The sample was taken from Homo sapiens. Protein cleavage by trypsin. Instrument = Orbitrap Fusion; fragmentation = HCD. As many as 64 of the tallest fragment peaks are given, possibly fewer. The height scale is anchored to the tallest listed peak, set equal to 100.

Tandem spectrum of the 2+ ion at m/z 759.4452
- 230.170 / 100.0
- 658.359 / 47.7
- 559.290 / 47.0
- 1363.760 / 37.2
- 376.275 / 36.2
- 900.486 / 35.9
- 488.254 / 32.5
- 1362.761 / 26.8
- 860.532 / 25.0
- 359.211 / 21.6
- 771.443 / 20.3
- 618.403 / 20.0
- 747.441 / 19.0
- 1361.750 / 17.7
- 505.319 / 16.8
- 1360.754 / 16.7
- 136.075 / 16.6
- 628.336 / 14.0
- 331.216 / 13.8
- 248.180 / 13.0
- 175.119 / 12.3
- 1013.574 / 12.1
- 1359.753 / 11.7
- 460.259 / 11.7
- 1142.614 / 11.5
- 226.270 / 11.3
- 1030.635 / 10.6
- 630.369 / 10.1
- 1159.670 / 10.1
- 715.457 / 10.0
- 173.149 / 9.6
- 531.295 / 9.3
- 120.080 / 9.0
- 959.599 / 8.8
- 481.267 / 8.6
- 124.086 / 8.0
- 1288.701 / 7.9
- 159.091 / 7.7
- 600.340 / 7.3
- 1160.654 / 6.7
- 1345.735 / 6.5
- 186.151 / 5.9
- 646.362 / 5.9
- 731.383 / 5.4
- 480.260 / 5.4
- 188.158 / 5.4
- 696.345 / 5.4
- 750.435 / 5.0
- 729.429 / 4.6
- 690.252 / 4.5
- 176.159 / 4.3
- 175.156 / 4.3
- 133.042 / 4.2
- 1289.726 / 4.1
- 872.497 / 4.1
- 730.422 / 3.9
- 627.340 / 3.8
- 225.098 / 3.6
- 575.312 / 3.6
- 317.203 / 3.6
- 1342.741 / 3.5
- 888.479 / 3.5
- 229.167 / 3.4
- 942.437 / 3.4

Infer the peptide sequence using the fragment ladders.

For the precursor at m/z 759.4452 in charge state 2+, the neutral mass is 1516.876 Da.

The y ladder begins at 19.018 (water plus a proton) and is read from the C-terminus:
y1 376.275: +357.257 = K(+229.16)
y2 505.319: +129.044 = E
y3 618.403: +113.084 = L/I
y4 747.441: +129.038 = E
y5 860.532: +113.091 = L/I
y6 959.599: +99.067 = V
y7 1030.635: +71.036 = A
y8 1159.670: +129.035 = E
What is left from the last y ion to MH+: 358.21 = E with the terminal +229.16

For the b series, read from the N-terminus and start from a proton (1.007):
b1 359.211: +358.204 = E with the terminal +229.16
b2 488.254: +129.043 = E
b3 559.290: +71.036 = A
b4 658.359: +99.069 = V
b5 771.443: +113.084 = L/I
b6 900.486: +129.043 = E
b7 1013.574: +113.088 = L/I
b8 1142.614: +129.040 = E
From the end of the b ladder to the whole peptide (MH+, less water): 357.26 = K(+229.16)

The matched peptide reads [+229.1629]-EEAVLELEK[+229.1629] and has a calculated mass of 1516.875 Da. The ladders do not distinguish L from I.

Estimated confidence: secure
Annotated peaks:
m/z 230.170: whole tag
m/z 658.359: b4
m/z 559.290: b3
m/z 376.275: y1
m/z 900.486: b6
m/z 488.254: b2
m/z 860.532: y5
m/z 359.211: b1
m/z 771.443: b5
m/z 618.403: y3
m/z 747.441: y4
m/z 505.319: y2
m/z 331.216: a1
m/z 1013.574: b7
m/z 460.259: a2
m/z 1142.614: b8
m/z 1030.635: y7
m/z 630.369: a4
m/z 1159.670: y8
m/z 531.295: a3
m/z 959.599: y6
m/z 750.435: prec-H2O(2+)
m/z 729.429: y4-H2O
m/z 872.497: a6
m/z 730.422: y4-NH3